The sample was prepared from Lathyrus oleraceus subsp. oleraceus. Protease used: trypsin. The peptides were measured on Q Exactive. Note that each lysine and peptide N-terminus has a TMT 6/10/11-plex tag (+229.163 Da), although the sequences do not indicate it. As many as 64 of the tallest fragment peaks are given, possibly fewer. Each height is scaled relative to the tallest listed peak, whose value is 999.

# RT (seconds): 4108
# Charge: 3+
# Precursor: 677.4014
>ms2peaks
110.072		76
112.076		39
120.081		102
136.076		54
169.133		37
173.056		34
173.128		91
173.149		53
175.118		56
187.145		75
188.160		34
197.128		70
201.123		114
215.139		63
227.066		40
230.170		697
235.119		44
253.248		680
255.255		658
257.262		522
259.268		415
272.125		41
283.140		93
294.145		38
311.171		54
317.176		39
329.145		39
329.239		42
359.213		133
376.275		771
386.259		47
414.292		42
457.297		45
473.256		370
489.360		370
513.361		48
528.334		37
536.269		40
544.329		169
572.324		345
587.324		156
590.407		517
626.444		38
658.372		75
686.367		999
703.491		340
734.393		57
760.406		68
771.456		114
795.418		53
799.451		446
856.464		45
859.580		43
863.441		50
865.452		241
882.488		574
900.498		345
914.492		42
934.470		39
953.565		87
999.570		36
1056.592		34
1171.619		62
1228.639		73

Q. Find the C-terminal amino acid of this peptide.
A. The residue is lysine (K).

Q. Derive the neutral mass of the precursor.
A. 2029.182 Da, found by subtracting 1.00728 from the m/z and multiplying the difference by 3.

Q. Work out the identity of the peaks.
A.
int(GD)	173.056
int(TV-CO)	173.128
int(IT-CO)	187.145
int(IT-H2O)	197.128
int(TV)	201.123
int(IT)	215.139
cleaved tag	230.170
int(VGD)	272.125
int(VGDG)	329.145
b1	359.213
y1	376.275
b2	473.256
y2	489.360
a3	544.329
b3	572.324
y3	590.407
a4	658.372
b4	686.367
y4	703.491
a5	771.456
b5	799.451
y6	859.580
b6-H2O	882.488
b6	900.498
b7	999.570
b8	1056.592
b9	1171.619
b10	1228.639

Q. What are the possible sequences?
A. ENVNITVGDGVLTIK [0.99]

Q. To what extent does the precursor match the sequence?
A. The error is -0.1 ppm relative to the theoretical m/z of 677.4014.

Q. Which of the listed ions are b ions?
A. b1, b2, b3, b4, b5, b6, b7, b8, b9 and b10.

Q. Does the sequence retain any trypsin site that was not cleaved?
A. It has none.

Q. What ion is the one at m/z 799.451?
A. The ion b5 accounts for m/z 799.451: the first 5 residues (ENVNI), charge 1+.